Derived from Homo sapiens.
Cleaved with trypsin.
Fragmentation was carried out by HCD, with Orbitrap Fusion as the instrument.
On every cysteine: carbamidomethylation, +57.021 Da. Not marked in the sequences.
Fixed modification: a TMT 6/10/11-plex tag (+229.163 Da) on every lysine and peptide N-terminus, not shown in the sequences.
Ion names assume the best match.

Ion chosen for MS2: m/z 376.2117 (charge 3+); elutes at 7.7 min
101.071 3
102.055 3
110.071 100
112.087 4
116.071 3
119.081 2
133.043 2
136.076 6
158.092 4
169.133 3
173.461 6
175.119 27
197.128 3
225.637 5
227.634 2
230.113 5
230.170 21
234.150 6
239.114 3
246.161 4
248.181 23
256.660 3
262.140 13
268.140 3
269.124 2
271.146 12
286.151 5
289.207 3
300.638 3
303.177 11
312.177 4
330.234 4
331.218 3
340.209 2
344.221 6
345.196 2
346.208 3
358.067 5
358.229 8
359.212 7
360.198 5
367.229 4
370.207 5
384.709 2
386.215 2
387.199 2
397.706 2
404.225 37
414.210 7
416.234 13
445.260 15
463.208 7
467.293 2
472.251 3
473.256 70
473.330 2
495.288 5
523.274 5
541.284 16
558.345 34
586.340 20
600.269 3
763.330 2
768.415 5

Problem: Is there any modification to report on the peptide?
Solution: No modification to report.

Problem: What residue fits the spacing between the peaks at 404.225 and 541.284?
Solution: The spacing comes out at 137.059. That corresponds to histidine (H), residue mass 137.059.

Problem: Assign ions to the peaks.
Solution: 175.119 is y1 +R, 303.177 is y2 +Q, 404.225 is y3 +T, 541.284 is y4 +H, 271.146 is y4^2, 768.415 is y7 +GGI, 384.709 is y7^2, 359.212 is b1 +E, 416.234 is b2 +G, 473.256 is b3 +G, 586.340 is b4 +I, 158.092 is y1-NH3, 286.151 is y2-NH3, 386.215 is y3-H2O, 387.199 is y3-NH3, 523.274 is y4-H2O, 262.140 is y4-H2O^2, 331.218 is a1, 445.260 is a3, 558.345 is a4, 370.207 is p-H2O^3, 230.113 is int(TQ), 239.114 is int(HT), 101.071 is Q immonium, 102.055 is E immonium, 110.071 is H immonium, 112.087 is R-NH3 immonium, 230.170 is tag ion

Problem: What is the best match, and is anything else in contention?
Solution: EGGIHTQR
Estimated confidence: 99%

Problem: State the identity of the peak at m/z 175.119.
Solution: Peak at m/z 175.119, assigned y1: the last residue (R), charge 1+.

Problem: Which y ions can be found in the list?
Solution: y1, y2, y3, y4 and y7.